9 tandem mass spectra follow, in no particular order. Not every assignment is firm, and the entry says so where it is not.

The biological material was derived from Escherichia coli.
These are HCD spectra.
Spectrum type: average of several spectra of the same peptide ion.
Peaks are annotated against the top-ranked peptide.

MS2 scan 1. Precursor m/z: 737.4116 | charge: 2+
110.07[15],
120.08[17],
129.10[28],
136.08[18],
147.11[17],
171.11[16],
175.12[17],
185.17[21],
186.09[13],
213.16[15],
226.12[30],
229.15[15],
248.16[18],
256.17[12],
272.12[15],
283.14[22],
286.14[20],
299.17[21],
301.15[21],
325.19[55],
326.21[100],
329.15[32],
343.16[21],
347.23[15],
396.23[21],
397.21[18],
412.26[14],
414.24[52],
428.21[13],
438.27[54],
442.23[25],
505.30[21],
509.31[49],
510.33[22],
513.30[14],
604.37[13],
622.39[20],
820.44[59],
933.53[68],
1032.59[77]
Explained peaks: y(1) +K = 147.11 | y(2) +T = 248.16 | y(3) +V = 347.23 | y(5) +SA = 505.30 | y(6) +V = 604.37 | y(8) +SE = 820.44 | y(9) +I = 933.53 | y(10) +V = 1032.59 | b(2) +LG = 171.11 | b(3) +D = 286.14 | b(4) +G = 343.16 | b(5) +V = 442.23 | y(1)-H2O = 129.10 | a(5) = 414.24 | int(GVV) = 256.17 | int(DGV) = 272.12 | int(GDGV) = 329.15
Interpretation: LGDGVVISEVSAVTK
Posterior probability: 99%
Not ruled out: none

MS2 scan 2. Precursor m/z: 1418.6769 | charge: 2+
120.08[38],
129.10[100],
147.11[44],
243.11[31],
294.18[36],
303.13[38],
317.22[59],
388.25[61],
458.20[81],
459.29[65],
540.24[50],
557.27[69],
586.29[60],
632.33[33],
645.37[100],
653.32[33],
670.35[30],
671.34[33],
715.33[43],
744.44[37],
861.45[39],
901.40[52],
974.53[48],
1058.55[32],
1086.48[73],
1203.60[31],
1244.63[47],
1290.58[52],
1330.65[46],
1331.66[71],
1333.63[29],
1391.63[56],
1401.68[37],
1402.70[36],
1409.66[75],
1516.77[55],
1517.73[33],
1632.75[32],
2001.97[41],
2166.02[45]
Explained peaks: y(1) +K = 147.11 | y(2) +F = 294.18 | y(4) +YE = 586.29 | y(5) +E = 715.33 | y(6) +W = 901.40 | y(8) +GQ = 1086.48 | y(10) +GF = 1290.58 | y(11) +T = 1391.63 | y(13) +QL = 1632.75 | y(22)²⁺ = 1333.63 | b(6) = 632.33 | b(8) +TQ = 861.45 | b(9) +I = 974.53 | y(1)-H2O = 129.10 | p-H2O²⁺ = 1409.66 | immonium F = 120.08
Interpretation: LGFKGETQIN(deam)DQLTGFGQWEYEFK
Posterior probability: 95%
Not ruled out: none

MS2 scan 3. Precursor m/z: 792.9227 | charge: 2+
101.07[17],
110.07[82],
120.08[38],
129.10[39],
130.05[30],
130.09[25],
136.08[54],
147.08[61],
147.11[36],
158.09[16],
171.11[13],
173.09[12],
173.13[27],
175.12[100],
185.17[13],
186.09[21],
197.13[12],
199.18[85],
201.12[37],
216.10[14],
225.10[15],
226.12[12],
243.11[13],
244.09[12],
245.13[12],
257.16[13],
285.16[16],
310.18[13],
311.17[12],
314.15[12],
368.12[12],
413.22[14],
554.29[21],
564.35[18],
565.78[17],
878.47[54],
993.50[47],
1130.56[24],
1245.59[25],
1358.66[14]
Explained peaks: y(1) +R = 175.12 | y(4) +YLL = 564.35 | y(7) +GQE = 878.47 | y(8) +D = 993.50 | y(9) +H = 1130.56 | y(9)²⁺ = 565.78 | y(10) +D = 1245.59 | y(11) +I = 1358.66 | y(1)-NH3 = 158.09 | a(2) = 199.18 | int(GQ) = 186.09 | int(DHD) = 368.12 | immonium Q = 101.07 | immonium H = 110.07 | immonium Y = 136.08
Interpretation: LIIDHDGQEYLLR
Posterior probability: 99%
Not ruled out: none

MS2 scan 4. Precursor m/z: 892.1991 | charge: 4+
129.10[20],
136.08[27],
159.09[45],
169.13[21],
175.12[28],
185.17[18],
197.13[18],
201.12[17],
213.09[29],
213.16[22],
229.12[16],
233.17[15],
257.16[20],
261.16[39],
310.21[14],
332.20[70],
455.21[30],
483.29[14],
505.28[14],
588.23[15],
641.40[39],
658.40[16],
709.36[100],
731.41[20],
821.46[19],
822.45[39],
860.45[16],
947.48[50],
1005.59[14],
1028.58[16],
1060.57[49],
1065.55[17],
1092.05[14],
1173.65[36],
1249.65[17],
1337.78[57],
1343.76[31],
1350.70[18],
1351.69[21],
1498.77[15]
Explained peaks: y(1) +R = 175.12 | y(5) = 505.28 | y(7) +GF = 709.36 | y(8) +L = 822.45 | y(10) +GW = 1065.55 | y(19)²⁺ = 1092.05 | b(2) +LD = 229.12 | a(2) = 201.12 | immonium Y = 136.08 | immonium W = 159.09
Interpretation: LDVSPLGC(cam)GALAGTAYEIDREQLAGWLGFASATR
Posterior probability: 60%
Not ruled out: none

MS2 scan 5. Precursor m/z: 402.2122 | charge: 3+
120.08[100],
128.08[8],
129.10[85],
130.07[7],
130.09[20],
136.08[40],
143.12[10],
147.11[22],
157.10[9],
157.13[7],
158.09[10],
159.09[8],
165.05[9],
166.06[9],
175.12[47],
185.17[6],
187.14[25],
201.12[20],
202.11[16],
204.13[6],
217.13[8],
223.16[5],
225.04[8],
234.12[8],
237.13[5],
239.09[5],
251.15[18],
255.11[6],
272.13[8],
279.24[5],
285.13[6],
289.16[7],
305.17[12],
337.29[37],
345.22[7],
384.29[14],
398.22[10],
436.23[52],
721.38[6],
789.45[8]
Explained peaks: y(1) +R = 175.12 | y(2) +N = 289.16 | y(3) +F = 436.23 | b(2) +LH = 251.15 | b(3) +F = 398.22 | y(1)-NH3 = 158.09 | y(2)-NH3 = 272.13 | a(2) = 223.16 | immonium F = 120.08
Interpretation: LHFANSVFNR
Posterior probability: 99%
Not ruled out: none

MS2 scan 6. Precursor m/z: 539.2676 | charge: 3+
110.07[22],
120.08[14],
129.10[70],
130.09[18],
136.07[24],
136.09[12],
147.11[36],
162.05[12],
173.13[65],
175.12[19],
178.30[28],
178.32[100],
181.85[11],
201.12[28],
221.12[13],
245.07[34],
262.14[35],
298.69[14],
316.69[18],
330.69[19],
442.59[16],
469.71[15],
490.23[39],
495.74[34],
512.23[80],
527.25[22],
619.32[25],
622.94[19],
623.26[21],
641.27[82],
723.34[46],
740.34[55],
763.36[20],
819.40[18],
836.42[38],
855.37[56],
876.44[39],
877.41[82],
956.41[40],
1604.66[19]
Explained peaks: y(1) +K = 147.11 | y(2) +D = 262.14 | y(4) +SY = 512.23 | y(5) +E = 641.27 | y(6) +V = 740.34 | y(7) +D = 855.37 | y(8) +T = 956.41 | b(6)²⁺ = 330.69 | b(8) +TD = 876.44 | y(1)-H2O = 129.10 | y(1)-NH3 = 130.09 | y(5)-H2O = 623.26 | y(8)-H2O²⁺ = 469.71 | immonium Y = 136.07
Interpretation: LKGM(ox)LTTDVESYDK
Posterior probability: 99%
Not ruled out: none

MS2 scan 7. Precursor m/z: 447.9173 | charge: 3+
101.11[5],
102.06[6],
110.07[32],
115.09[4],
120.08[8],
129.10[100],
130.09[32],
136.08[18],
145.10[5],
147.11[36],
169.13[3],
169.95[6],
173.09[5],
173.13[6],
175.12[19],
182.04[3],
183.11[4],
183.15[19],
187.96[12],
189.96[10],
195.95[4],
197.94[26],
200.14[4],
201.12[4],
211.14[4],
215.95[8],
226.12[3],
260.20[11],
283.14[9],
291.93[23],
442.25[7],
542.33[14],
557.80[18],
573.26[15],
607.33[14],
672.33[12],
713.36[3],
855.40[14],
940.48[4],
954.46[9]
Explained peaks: y(1) +K = 147.11 | y(2) +I = 260.20 | y(11)²⁺ = 557.80 | y(12)²⁺ +V = 607.33 | y(1)-H2O = 129.10 | y(1)-NH3 = 130.09 | b(2)-NH3 = 211.14 | a(1) = 101.11 | p-NH3³⁺ = 442.25 | immonium E = 102.06
Interpretation: KVAGVDPETANIK
Posterior probability: 90%
Not ruled out: none

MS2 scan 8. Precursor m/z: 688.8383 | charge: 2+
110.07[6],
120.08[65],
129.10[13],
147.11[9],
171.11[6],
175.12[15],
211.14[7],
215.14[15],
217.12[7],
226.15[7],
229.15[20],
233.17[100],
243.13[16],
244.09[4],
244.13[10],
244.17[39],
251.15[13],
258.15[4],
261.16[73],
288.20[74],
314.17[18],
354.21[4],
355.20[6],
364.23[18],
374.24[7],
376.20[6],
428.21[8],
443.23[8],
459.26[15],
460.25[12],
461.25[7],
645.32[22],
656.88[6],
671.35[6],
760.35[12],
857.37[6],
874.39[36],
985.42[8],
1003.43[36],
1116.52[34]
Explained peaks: y(1) +K = 147.11 | y(2) +P = 244.17 | y(4) +SQ = 459.26 | y(6) +GE = 645.32 | y(7) +D = 760.35 | y(8) +N = 874.39 | y(9) +E = 1003.43 | y(10) +L = 1116.52 | b(2) +LF = 261.16 | b(3) +L = 374.24 | y(1)-H2O = 129.10 | y(2)-H2O = 226.15 | y(3)-H2O = 354.21 | y(3)-NH3 = 355.20 | y(8)-NH3 = 857.37 | y(9)-H2O = 985.42 | a(2) = 233.17 | int(LE-CO) = 215.14 | int(LE) = 243.13 | int(EN) = 244.09 | immonium F = 120.08
Interpretation: LFLENDGESQPK
Posterior probability: 99%
Not ruled out: none

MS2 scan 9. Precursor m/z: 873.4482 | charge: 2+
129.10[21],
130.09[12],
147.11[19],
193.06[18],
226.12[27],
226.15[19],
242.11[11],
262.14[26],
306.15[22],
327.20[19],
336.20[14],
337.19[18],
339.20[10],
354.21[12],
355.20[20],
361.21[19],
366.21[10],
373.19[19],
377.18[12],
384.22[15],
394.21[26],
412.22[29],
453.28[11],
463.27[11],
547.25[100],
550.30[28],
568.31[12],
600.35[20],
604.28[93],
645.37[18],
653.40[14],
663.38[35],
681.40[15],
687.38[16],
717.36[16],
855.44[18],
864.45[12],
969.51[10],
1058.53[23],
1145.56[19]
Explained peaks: y(1) +K = 147.11 | y(2) +D = 262.14 | y(3) +V = 361.21 | b(2) +KP = 226.15 | b(3) +Q = 354.21 | b(5) +FV = 600.35 | b(6) +S = 687.38 | b(9) +PGQ = 969.51 | y(1)-H2O = 129.10 | y(1)-NH3 = 130.09 | b(3)-H2O = 336.20 | b(3)-NH3 = 337.19 | p-H2O²⁺ = 864.45 | int(SPG) = 242.11 | int(PQF) = 373.19
Interpretation: KPQFVSPGQMGN(deam)IVDK
Posterior probability: 98%
Not ruled out: none